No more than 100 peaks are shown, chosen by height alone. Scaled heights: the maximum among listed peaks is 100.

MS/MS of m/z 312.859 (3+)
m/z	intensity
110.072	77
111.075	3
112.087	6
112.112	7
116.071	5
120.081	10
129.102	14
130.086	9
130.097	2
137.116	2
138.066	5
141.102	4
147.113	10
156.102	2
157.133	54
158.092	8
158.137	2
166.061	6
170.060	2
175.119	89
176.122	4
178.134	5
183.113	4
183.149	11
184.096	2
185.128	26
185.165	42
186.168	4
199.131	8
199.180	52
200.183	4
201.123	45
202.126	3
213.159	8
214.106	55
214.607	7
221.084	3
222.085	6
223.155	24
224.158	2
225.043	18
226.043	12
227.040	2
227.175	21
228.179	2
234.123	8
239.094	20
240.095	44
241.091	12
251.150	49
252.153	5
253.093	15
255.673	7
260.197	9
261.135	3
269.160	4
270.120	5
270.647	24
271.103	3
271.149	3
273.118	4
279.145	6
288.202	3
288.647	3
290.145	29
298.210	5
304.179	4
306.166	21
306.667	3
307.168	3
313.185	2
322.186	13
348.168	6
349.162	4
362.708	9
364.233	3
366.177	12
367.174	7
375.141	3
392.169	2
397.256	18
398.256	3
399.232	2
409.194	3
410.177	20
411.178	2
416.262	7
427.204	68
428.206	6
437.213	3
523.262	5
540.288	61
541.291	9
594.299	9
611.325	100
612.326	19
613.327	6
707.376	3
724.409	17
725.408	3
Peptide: VLLALHDR
Estimated confidence: almost certain
Not ruled out: none close
Mods: none
Backbone bonds with an ion: 6 of 7
Protein match: Set1/Ash2 histone methyltransferase complex subunit ASH2 (ASH2L, Q9UBL3)
Position in protein: 381-388
Organism: Homo sapiens
Residues whose order the peaks leave open: V1-L2
Peak labels:
imm(H) 110.072
imm(H) 13C 111.075
imm(R-17) 112.087
internal LA-28 157.133
y1-17 158.092
internal LA-28 13C 158.137
y1 175.119
y1 13C 176.122
internal LA 185.128
a2 185.165
a2 13C 186.168
internal LL-28 199.180
internal LL-28 13C 200.183
b2 213.159
y3^2 214.106
y3^2 13C 214.607
internal LH-28 223.155
internal LH-28 13C 224.158
internal LL 227.175
internal LL 13C 228.179
internal LH 251.150
internal LH 13C 252.153
internal HD 253.093
y4^2 270.647
y4^2 13C 271.149
y2-17 273.118
y2 290.145
internal LLA 298.210
y5^2 306.166
y5^2 13C 306.667
internal ALH 322.186
y6^2 362.708
internal LHD 366.177
y3-18 409.194
y3-17 410.177
y3-17 13C 411.178
y3 427.204
y3 13C 428.206
internal ALHD 437.213
y4-17 523.262
y4 540.288
y4 13C 541.291
y5-17 594.299
y5 611.325
y5 13C 612.326
y5 13C2 613.327
y6-17 707.376
y6 724.409
y6 13C 725.408

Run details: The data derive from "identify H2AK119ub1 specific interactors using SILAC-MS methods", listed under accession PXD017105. Source organism: Homo sapiens. Digestion protease: trypsin. Setup: Q Exactive, HCD.